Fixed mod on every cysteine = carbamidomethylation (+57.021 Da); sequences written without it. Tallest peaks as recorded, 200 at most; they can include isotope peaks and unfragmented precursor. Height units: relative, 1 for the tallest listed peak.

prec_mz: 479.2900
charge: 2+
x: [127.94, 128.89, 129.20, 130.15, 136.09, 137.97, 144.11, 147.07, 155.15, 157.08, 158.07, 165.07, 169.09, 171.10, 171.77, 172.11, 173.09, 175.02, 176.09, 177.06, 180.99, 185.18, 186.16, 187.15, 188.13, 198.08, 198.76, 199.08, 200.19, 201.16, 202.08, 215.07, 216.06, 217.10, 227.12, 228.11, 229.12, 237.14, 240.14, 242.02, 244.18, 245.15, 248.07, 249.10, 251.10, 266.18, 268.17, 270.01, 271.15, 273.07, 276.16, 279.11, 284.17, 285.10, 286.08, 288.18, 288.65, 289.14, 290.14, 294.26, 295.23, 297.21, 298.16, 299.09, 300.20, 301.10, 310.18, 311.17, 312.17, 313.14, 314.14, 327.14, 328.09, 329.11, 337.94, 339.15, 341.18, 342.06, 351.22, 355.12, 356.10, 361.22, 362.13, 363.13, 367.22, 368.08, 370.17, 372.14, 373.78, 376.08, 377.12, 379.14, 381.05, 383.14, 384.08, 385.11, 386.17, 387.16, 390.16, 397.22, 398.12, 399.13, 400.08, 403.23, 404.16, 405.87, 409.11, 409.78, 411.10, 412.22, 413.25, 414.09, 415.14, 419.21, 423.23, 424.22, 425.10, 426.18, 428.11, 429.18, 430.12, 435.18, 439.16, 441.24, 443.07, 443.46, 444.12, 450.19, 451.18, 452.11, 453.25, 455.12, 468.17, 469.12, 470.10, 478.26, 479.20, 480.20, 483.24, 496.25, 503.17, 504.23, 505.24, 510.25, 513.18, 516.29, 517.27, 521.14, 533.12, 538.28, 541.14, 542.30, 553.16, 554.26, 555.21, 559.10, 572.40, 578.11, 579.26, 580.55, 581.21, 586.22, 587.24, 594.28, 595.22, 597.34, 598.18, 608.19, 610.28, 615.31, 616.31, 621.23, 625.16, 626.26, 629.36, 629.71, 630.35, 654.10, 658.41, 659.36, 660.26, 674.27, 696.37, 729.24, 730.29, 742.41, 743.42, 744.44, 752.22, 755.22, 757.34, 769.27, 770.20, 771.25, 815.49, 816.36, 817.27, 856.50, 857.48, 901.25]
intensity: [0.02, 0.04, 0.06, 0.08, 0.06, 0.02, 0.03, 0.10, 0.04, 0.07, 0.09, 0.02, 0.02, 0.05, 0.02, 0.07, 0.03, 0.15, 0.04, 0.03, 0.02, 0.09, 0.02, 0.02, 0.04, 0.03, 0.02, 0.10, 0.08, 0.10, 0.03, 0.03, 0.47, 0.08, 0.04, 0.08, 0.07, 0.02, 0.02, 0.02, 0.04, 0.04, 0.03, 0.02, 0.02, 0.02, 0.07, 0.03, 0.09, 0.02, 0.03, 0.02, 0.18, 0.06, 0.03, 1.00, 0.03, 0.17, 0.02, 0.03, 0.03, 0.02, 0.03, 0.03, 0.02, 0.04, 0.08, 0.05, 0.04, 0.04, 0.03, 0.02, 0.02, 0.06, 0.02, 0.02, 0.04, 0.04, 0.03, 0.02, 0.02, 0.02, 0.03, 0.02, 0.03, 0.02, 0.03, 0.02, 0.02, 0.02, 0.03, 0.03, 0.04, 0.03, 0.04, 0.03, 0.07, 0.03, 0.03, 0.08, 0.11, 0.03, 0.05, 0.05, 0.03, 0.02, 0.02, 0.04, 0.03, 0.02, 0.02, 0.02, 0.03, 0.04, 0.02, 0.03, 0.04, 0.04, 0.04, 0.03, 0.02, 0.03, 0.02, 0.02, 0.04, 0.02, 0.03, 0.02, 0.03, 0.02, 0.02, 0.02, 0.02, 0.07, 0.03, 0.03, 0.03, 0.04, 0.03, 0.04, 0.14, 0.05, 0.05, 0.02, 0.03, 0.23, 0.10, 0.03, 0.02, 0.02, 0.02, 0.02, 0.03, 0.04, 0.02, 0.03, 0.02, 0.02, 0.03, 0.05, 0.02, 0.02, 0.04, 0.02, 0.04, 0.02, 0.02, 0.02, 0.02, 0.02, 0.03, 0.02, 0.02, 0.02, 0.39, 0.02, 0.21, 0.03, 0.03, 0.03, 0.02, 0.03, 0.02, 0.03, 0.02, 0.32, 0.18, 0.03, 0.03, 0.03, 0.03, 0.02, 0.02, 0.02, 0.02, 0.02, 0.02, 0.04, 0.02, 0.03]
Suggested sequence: TNIILDIR
How sure: confident
Alternative assignments: n/a
Chemical formula: C42H76N12O13; Monoisotopic mass: 956.5655 Da; Precursor mass error: -0.0 ppm; Bond coverage: 7 of 7; Source protein: ABC transporter related (Tery_0199, Q119Y6); Position in protein: 2-9; Taxon: Trichodesmium erythraeum
Fragment matches:
175.02  y1+
288.18  y2+
403.23  y3+
516.29  y4+
629.36  y5+
742.41  y6+
856.50  y7+
216.06  b2+
329.11  b3+
158.07  y1-NH3+
271.15  y2-NH3+
198.08  b2-H2O+
199.08  b2-NH3+
301.10  a3+
517.27  y4+ iso1
743.42  y6+ iso1
857.48  y7+ iso1

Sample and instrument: Organism(s): Trichodesmium erythraeum IMS101. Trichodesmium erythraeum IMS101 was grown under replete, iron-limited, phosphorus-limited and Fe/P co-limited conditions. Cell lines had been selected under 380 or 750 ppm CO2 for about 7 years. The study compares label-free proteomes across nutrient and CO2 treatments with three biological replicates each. Experimental condition: strain: IMS101. Protease: trypsin. The instrument was Orbitrap Fusion. Expect fragment mass errors of up to 0.5 m/z.